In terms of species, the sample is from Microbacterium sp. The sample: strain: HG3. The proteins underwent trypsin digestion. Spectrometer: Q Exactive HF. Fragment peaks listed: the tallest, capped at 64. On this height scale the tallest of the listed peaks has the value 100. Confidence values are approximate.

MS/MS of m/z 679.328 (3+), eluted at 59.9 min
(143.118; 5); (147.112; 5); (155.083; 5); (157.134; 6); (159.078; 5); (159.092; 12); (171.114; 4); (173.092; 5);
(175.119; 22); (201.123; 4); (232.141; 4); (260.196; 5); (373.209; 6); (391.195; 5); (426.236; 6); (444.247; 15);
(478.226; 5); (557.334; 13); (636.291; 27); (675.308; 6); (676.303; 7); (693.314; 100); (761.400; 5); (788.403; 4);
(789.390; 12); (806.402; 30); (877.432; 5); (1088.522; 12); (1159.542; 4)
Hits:
1. TGITAITADDEAALGGTSSER (prob. 0.90)
Calculated monoisotopic mass: 2034.9706 Da
Explained intensity: 84%
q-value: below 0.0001
Observed mass: 2034.962 Da
What each peak is: y7 = 693.314, y8 = 806.402, y6 = 636.291, y1 = 175.119, b5 = 444.247, b6 = 557.334, b11 = 1088.522, y7-NH3 = 676.303, b4 = 373.209, y7-H2O = 675.308, b5-H2O = 426.236, y3 = 391.195, int. TA = 173.092, y4 = 478.226, int. TA-H2O = 155.083, y9 = 877.432, b2 = 159.078, int. GI-CO = 143.118, int. GI = 171.114, b12 = 1159.542, y8-H2O = 788.403